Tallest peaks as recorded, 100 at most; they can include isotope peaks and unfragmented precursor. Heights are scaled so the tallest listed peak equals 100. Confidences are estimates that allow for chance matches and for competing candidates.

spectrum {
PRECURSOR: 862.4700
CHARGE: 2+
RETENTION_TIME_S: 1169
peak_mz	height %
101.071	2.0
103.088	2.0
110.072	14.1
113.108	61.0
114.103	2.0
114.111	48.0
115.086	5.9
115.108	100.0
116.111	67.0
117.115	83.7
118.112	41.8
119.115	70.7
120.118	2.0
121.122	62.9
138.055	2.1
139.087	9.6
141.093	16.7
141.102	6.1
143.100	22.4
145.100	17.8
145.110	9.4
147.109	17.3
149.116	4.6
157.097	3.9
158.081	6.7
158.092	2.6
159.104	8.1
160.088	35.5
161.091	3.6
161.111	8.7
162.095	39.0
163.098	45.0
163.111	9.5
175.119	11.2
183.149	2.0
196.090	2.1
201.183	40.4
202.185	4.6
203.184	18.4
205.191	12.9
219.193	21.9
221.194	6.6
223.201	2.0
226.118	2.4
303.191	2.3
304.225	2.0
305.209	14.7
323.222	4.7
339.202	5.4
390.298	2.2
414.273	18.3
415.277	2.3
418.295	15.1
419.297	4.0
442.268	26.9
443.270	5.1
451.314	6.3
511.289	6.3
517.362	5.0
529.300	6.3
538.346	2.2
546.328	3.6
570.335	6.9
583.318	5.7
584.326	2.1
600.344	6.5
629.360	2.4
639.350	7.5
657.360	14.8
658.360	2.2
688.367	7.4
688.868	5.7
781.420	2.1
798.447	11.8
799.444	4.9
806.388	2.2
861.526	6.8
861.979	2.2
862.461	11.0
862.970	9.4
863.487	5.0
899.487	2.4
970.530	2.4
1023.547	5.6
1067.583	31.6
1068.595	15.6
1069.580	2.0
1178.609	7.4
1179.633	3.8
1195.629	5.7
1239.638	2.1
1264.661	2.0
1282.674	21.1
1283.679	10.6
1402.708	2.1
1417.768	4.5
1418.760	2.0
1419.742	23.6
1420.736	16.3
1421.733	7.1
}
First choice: (+304.21)-HSQPATPTPLQSR - 99%
Explained intensity: 59%; Backbone bonds with an ion: 9 of 12; Taxon: Homo sapiens; Order not fixed by the main ion series: P9-S12
Explained peaks:
115.108  reporter ion
117.115  reporter ion
119.115  reporter ion
116.111  reporter ion
121.122  reporter ion
113.108  reporter ion
114.111  reporter ion
118.112  reporter ion
1067.583  y10
442.268  b1
1282.674  y12
414.273  a1
1068.595  y10 iso1
657.360  b3
110.072  imm. H
798.447  y7
175.119  y1
1283.679  y12 iso1
639.350  b3-H2O
1178.609  y11-NH3
600.344  y5
529.300  b2
511.289  b2-H2O
583.318  y5-NH3
1195.629  y11
1023.547  b7
339.202  int(PLQ)
443.270  b1 iso1
799.444  y7 iso1
158.092  y1-NH3
629.360  a3
899.487  y8
970.530  y9
415.277  a1 iso1
658.360  b3 iso1
781.420  y7-NH3
584.326  y5-NH3 iso1
1264.661  y12-H2O
114.103  reporter ion
101.071  imm. Q
120.118  reporter ion

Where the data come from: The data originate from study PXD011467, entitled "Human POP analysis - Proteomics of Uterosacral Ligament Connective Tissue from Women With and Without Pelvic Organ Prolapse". In terms of species, the sample is from Homo sapiens. Tissue ground in liquid nitrogen, extracted in SDS/DTT/Tris buffer at 95 °C with sonication, tryptic digestion, iTRAQ labelling, LC-MS/MS on a Q Exactive. Sample details: material: uterosacral ligament connective tissue. Protein digestion was performed with trypsin. Tandem mass spectra were obtained on Q Exactive.